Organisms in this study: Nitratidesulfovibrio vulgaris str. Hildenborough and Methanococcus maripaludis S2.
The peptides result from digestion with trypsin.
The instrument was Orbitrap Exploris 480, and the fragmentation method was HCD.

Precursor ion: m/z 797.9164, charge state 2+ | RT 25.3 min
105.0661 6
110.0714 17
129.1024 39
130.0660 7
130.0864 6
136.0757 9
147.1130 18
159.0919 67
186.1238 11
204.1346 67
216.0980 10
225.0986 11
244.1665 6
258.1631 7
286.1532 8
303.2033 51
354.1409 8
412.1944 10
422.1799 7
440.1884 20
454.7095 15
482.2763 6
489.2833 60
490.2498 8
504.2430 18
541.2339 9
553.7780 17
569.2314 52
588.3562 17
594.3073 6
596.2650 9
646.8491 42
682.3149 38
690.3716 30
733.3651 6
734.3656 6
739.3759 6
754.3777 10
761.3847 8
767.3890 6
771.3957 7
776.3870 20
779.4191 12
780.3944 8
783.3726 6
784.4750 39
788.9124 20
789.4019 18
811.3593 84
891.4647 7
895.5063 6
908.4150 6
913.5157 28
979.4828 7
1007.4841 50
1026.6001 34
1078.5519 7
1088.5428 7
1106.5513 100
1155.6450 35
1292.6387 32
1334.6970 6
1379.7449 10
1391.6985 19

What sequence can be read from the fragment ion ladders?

Since the precursor at m/z 797.9164 has charge 2+, its neutral mass is 1593.818 Da.

Starting from water plus a proton (19.018), the y series reads from the C-terminus:
y1 147.1130: +128.0952 = K
y2 204.1346: +57.0216 = G
y3 303.2033: +99.0687 = V
y4 489.2833: +186.0800 = W
y5 588.3562: +99.0729 = V
y7 784.4750: +196.1188 = a gap consistent with P + V
y8 913.5157: +129.0407 = E
y9 1026.6001: +113.0844 = L/I
y10 1155.6450: +129.0449 = E
y12 1379.7449: +224.0999 = a gap consistent with H + S
The last y ion falls 215.08 short of MH+, which corresponds to a gap consistent with N + T, or Q + S

b series, read from the N-terminus, beginning at a proton (1.007):
b2 216.0980: +215.0907 = a gap consistent with N + T, or Q + S
b4 440.1884: +224.0904 = a gap consistent with H + S
b5 569.2314: +129.0430 = E
b6 682.3149: +113.0835 = L/I
b7 811.3593: +129.0444 = E
b8 908.4150: +97.0557 = P
b9 1007.4841: +99.0691 = V
b10 1106.5513: +99.0672 = V
b11 1292.6387: +186.0874 = W
b12 1391.6985: +99.0598 = V
Mass difference, last b ion to MH+ minus H2O: 185.12 = a gap consistent with G + K

Combined: (215.0907 Da)(224.0904 Da)ELEPVVWVGK. These steps give only the mass of each gap. Any L could be I.

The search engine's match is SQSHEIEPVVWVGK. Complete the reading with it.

SQ accounts for the 215.0907 gap (calc. 215.091).
SH accounts for the 224.0904 gap (calc. 224.091).
The whole peptide comes to 1593.815 Da, against 1593.818 measured.

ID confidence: secure, 99%
Assignments: 147.1130 = y1; 204.1346 = y2; 303.2033 = y3; 489.2833 = y4; 588.3562 = y5; 784.4750 = y7; 913.5157 = y8; 1026.6001 = y9; 1155.6450 = y10; 646.8491 = y11++; 1379.7449 = y12; 690.3716 = y12++; 216.0980 = b2; 440.1884 = b4; 569.2314 = b5; 682.3149 = b6; 811.3593 = b7; 908.4150 = b8; 454.7095 = b8++; 1007.4841 = b9; 504.2430 = b9++; 1106.5513 = b10; 553.7780 = b10++; 1292.6387 = b11; 1391.6985 = b12; 129.1024 = y1-H2O; 130.0864 = y1-NH3; 186.1238 = y2-H2O; 895.5063 = y8-H2O; 422.1799 = b4-H2O; 1088.5428 = b10-H2O; 412.1944 = a4; 541.2339 = a5; 979.4828 = a9; 1078.5519 = a10; 788.9124 = parent-H2O++; 789.4019 = parent-NH3++; 225.0986 = int(SH); 258.1631 = int(VW-CO); 286.1532 = int(VW); 354.1409 = int(SHE); 482.2763 = int(PVVW); 110.0714 = immonium H; 159.0919 = immonium W